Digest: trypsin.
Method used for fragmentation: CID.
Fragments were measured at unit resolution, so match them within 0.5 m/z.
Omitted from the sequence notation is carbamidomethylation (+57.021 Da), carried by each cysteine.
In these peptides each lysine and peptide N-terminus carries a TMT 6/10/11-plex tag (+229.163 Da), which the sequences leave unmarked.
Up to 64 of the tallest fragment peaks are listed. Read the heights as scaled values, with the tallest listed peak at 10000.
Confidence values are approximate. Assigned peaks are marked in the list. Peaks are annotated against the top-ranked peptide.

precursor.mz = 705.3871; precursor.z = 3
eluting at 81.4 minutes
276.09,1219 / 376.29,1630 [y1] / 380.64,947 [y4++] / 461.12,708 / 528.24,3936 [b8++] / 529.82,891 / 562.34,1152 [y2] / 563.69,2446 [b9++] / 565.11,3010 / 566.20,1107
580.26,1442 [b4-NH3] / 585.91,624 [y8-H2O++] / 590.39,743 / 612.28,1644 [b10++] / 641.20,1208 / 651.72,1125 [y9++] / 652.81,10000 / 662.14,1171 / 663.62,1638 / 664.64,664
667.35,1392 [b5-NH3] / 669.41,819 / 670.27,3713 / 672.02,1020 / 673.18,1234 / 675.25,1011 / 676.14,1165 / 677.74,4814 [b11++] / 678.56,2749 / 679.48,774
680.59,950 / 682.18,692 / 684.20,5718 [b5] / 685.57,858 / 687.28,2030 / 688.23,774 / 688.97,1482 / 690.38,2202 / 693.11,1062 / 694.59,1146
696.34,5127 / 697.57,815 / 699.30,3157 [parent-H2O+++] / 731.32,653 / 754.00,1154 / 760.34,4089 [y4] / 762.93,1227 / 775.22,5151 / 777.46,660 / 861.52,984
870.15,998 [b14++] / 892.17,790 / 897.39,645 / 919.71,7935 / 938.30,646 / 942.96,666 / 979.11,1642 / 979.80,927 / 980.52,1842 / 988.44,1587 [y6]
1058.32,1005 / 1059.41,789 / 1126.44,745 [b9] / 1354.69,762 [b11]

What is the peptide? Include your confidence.
GGRPSELEAPMPTWK
Confidence in the match: confident
Also possible: nothing close

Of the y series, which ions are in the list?
y1, y2, y4, y6 and y9.

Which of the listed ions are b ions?
b5, b8, b9, b10, b11 and b14.

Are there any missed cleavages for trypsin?
There are none.

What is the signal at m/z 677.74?
For m/z 677.74, the assignment is b11++: the first 11 residues (GGRPSELEAPM), charge 2+.